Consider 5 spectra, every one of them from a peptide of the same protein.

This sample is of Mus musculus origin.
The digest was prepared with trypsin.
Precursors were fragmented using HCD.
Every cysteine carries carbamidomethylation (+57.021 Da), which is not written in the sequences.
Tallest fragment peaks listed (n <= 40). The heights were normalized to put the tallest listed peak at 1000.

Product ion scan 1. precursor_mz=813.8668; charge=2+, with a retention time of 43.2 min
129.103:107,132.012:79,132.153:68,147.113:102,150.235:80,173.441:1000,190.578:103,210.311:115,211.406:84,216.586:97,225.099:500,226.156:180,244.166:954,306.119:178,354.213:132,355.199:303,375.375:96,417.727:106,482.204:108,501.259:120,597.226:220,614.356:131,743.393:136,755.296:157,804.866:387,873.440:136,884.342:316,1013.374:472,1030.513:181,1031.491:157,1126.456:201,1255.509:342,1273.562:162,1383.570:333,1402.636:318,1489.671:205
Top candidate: HSEQDSAEELEQPK
Certainty: firm
Fragment matches: 129.10 -> y1-H2O+ | 147.11 -> y1+ | 225.10 -> b2+ | 226.16 -> y2-H2O+ | 244.17 -> y2+ | 354.21 -> y3-H2O+ | 355.20 -> y3-NH3+ | 482.20 -> b4+ | 501.26 -> y4+ | 597.23 -> b5+ | 614.36 -> y5+ | 743.39 -> y6+ | 755.30 -> b7+ | 804.87 -> precursor-H2O++ | 884.34 -> b8+ | 1013.37 -> b9+ | 1030.51 -> y9+ | 1126.46 -> b10+ | 1255.51 -> b11+ | 1383.57 -> b12+ | 1402.64 -> y12+ | 1489.67 -> y13+

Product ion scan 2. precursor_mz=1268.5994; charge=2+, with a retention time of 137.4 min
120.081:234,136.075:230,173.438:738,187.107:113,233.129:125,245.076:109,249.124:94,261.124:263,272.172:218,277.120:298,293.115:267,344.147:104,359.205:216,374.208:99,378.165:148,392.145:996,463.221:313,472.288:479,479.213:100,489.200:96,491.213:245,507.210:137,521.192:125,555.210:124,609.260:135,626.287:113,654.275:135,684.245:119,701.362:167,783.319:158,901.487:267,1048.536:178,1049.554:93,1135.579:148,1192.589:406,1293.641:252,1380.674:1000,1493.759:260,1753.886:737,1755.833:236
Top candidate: FEDVYEPYISTGSFSINDLSPR
Certainty: firm
Fragment matches: 120.08 -> imm. F | 136.08 -> imm. Y | 233.13 -> int. PY-CO | 245.08 -> int. ED | 249.12 -> a2+ | 261.12 -> int. PY | 272.17 -> y2+ | 277.12 -> b2+ | 293.12 -> int. YE | 344.15 -> int. EDV | 359.21 -> y3+ | 374.21 -> int. PYI | 378.17 -> int. DVY | 392.15 -> b3+ | 463.22 -> a4+ | 472.29 -> y4+ | 491.21 -> b4+ | 507.21 -> int. EDVY | 654.28 -> b5+ | 701.36 -> y6+ | 783.32 -> b6+ | 901.49 -> y8+ | 1048.54 -> y9+ | 1135.58 -> y10+ | 1192.59 -> y11+ | 1293.64 -> y12+ | 1380.67 -> y13+ | 1493.76 -> y14+ | 1753.89 -> y16+

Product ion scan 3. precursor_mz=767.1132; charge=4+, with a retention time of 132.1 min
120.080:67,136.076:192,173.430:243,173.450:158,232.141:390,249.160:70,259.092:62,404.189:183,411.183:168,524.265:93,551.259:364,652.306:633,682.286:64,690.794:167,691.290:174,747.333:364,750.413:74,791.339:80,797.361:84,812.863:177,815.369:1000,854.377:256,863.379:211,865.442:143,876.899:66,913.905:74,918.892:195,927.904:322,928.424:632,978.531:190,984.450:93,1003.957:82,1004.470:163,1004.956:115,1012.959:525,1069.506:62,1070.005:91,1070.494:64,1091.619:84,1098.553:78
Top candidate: ICHISCGENHTALMTELGLLYTFGDGR
Certainty: firm
Fragment matches: 120.08 -> imm. F | 136.08 -> imm. Y | 232.14 -> y2+ | 404.19 -> y4+ | 411.18 -> b3+ | 524.27 -> b4+ | 551.26 -> y5+ | 652.31 -> y6+ | 682.29 -> b12-NH3++ | 690.79 -> b12++ | 691.29 -> b12++ isotope | 747.33 -> b13++ | 797.36 -> y7-H2O+ | 812.86 -> b14++ | 815.37 -> y7+ | 854.38 -> b15-H2O++ | 863.38 -> b15++ | 918.89 -> b16-H2O++ | 927.90 -> b16++ | 984.45 -> b17++ | 1003.96 -> b18-H2O++ | 1012.96 -> b18++ | 1069.51 -> b19++ | 1070.01 -> b19++ isotope | 1098.55 -> y10+

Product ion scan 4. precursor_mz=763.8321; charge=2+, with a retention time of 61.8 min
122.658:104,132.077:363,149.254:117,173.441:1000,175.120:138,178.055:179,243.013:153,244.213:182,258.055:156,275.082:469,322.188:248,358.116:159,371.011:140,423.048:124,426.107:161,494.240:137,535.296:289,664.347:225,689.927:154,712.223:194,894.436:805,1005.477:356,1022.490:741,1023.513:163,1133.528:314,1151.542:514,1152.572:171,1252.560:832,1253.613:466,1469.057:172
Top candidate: NCTEQETENVFR
Certainty: firm
Fragment matches: 175.12 -> y1+ | 258.06 -> b2-NH3+ | 275.08 -> b2+ | 322.19 -> y2+ | 358.12 -> b3-H2O+ | 535.30 -> y4+ | 664.35 -> y5+ | 894.44 -> y7+ | 1005.48 -> y8-NH3+ | 1022.49 -> y8+ | 1133.53 -> y9-H2O+ | 1151.54 -> y9+

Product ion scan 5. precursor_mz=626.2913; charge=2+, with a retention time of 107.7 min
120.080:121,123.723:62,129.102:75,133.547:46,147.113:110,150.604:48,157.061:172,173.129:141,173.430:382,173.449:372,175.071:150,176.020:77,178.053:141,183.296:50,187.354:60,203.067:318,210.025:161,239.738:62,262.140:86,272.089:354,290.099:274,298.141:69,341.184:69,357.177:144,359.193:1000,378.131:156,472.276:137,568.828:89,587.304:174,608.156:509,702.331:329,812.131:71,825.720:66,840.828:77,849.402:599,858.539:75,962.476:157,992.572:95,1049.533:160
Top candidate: SDSLFDDLPDK
Certainty: firm
Fragment matches: 120.08 -> imm. F | 129.10 -> y1-H2O+ | 147.11 -> y1+ | 175.07 -> a2+ | 203.07 -> b2+ | 262.14 -> y2+ | 272.09 -> b3-H2O+ | 290.10 -> b3+ | 341.18 -> y3-H2O+ | 359.19 -> y3+ | 378.13 -> int. FDD | 472.28 -> y4+ | 587.30 -> y5+ | 702.33 -> y6+ | 849.40 -> y7+ | 962.48 -> y8+

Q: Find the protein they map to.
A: X-linked retinitis pigmentosa GTPase regulator (Rpgr, Q9R0X5).

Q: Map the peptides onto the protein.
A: ICHISCGENHTALMTELGLLYTFGDGR (297-323), FEDVYEPYISTGSFSINDLSPR (377-398), SDSLFDDLPDK (642-652), HSEQDSAEELEQPK (696-709), NCTEQETENVFR (739-750).

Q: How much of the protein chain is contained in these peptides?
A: Coverage 9% (86/1001 residues).